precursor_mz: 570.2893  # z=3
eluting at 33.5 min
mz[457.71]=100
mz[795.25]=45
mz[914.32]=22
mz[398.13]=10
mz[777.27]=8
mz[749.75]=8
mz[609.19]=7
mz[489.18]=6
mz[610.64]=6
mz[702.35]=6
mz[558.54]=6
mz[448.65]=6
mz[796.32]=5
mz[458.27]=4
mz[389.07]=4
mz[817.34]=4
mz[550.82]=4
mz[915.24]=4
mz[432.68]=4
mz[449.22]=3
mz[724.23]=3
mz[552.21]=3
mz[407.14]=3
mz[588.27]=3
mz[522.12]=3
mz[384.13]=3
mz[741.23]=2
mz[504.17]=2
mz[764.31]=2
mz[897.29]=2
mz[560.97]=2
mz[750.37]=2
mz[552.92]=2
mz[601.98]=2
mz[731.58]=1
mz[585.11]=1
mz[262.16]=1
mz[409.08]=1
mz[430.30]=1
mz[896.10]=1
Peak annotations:
398.13 → b7²⁺
407.14 → b4
448.65 → y8-H2O²⁺
457.71 → y8²⁺
489.18 → y4
522.12 → b5
550.82 → y9²⁺
552.21 → b10-H2O²⁺
588.27 → y5
609.19 → b6
610.64 → b11²⁺
702.35 → y6
724.23 → b13²⁺
749.75 → y13²⁺
777.27 → b7-H2O
795.25 → b7
796.32 → b7 M+1
817.34 → y7
897.29 → y8-NH3
914.32 → y8
915.24 → y8 M+1
Peptide call: LPPVDSWPDNVNLDK, probability 0.99
Modified residues: none | Error: -0.4 ppm | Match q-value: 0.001 | Precursor neutral mass: 1707.846 Da | Order not shown by the fragments: L1-P2, P3-V4, N12-L13, D14-K15

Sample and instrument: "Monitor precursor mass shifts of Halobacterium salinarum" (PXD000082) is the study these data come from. The study covers Halobacterium salinarum and Homo sapiens. Recorded for this sample: strain: NRC-1; material: gas vesicle-depleted cell lysate; medium: complex Halobacterium medium with trace metals (CM+). Proteolytic enzyme: trypsin. Note that the data were acquired on LTQ Orbitrap with CID fragmentation. Fragments were measured at unit resolution, so match them within 0.5 m/z.